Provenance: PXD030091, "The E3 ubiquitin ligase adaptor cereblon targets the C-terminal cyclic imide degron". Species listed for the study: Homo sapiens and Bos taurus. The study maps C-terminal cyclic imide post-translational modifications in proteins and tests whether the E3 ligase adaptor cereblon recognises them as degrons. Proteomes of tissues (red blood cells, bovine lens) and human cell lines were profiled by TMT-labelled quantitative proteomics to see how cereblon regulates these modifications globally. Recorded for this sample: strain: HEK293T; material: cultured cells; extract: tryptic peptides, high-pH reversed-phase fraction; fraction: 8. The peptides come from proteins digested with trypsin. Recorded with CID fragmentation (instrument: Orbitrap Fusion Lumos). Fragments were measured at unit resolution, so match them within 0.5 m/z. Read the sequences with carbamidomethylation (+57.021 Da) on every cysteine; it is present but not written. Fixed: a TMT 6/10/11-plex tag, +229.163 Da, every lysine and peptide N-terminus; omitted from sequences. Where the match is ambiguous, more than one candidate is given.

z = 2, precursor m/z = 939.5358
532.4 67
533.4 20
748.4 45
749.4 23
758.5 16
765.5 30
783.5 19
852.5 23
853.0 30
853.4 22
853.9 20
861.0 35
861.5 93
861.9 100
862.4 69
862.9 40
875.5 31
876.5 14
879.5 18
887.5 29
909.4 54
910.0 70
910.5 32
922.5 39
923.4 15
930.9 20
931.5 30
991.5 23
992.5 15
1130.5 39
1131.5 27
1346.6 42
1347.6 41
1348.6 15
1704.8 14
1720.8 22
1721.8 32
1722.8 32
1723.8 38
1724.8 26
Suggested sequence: GKNENESEKR
Estimated confidence: almost certain, 99%
Modifications: only the fixed ones; Elemental formula: C70[13C]12H139N20[15N]3O26; Monoisotopic mass: 1877.0575 Da; Precursor error: -0.3 ppm; Explained intensity: 32%; Cleavages seen: 5 of 9; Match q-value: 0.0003
Marked peaks: y2 at 532.4; y2+i at 533.4; y4 at 748.4; y4+i at 749.4; b3 at 758.5; b9(2+) at 852.5; b4 at 887.5; prec-17(2+) at 931.5; y6 at 991.5; y6+i at 992.5; b6 at 1130.5; b6+i at 1131.5; b8 at 1346.6; b8+i at 1347.6